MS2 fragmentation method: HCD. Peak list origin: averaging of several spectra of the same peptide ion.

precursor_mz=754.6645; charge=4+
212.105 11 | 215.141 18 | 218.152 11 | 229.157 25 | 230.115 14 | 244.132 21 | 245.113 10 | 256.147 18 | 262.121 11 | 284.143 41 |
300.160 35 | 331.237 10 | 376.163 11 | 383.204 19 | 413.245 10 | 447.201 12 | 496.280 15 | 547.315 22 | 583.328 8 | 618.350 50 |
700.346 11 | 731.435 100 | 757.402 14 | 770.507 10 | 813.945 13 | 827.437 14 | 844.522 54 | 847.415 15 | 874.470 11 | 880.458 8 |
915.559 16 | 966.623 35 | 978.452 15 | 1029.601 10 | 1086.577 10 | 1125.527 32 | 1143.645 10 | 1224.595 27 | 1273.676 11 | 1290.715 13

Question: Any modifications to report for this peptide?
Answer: Modifications to report: none.

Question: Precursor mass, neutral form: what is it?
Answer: The calculation (m/z − 1.00728) × 4 returns 3014.629 Da.

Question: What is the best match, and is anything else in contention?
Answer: VAELTGGDSLKSNIQLVFNNAILASEIAK
Est. probability: 0.99

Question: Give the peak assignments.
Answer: y2 218.152, y3 331.237, y5 547.315, y6 618.350, y7 731.435, y8 844.522, y9 915.559, y10 1029.601, y11 1143.645, y12 1290.715, b3 300.160, b4 413.245, b15^2 757.402, b16^2 813.945, b21^2 1086.577, b5-H2O 496.280, LT internal 215.141, FN internal 262.121, FNN internal 376.163, FNNA internal 447.201

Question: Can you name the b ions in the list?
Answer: b3, b4, b15, b16 and b21.

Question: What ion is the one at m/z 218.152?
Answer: m/z 218.152 = y2; the last 2 residues (AK), charge 1+.

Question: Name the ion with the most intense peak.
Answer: The ion y7 accounts for m/z 731.435: the last 7 residues (LASEIAK), charge 1+.